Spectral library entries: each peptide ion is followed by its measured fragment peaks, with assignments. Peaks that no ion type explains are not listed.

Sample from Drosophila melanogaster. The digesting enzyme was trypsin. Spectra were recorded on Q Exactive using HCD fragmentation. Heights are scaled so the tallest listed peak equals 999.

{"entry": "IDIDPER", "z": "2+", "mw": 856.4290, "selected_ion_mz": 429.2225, "mzs": [744.351,629.325,516.241,499.212,401.214,384.187,383.205,229.118,227.102,201.123,175.119,158.093], "intensities": [311,165,84,22,999,75,26,194,24,258,341,27], "assignment": ["y(6)","y(5)","y(4)","y(4)-NH3","y(3)","y(3)-NH3","y(3)-H2O","b(2)","int. PE","a(2)","y(1)","y(1)-NH3"]}
P(correct): 0.99